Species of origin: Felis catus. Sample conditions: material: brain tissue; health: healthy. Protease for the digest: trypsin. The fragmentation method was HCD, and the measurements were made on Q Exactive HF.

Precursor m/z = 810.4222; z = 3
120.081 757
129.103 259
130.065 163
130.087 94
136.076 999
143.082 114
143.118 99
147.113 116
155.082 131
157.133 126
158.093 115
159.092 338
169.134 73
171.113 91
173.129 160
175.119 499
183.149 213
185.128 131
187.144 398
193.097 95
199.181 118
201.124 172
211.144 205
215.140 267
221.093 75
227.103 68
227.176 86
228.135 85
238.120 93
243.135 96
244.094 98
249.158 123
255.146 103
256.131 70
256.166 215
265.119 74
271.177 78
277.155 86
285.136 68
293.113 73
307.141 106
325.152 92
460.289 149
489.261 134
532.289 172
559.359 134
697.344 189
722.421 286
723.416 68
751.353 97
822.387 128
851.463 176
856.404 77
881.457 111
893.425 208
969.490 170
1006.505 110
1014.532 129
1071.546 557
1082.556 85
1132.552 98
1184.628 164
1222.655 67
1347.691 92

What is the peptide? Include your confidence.
IPPKMDTWLYLGYEYVTALR
Match probability: 99%

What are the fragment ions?
Imm-Y = 136.076; y9 = 1071.546; y1 = 175.119; Imm-W = 159.092; y6 = 722.421; a2 = 183.149; b2 = 211.144; y7 = 851.463; int. VT = 201.124; b8 = 969.490; y10 = 1184.628; int. VT-28 = 173.129; y4 = 460.289; y5 = 559.359; int. AL = 185.128; y8 = 1014.532; int. AL-28 = 157.133; int. LY-28 = 249.158; y1-17 = 158.093; int. LG-28 = 143.118; int. GY-28 = 193.097; y11 = 1347.691; int. LG = 171.113; int. LY = 277.155; b9 = 1082.556; y2-17 = 271.177; int. GY = 221.093; int. YE-28 = 265.119; int. YE = 293.113

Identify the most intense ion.
m/z 136.076 is assigned as Imm-Y, that is, the immonium ion of tyrosine.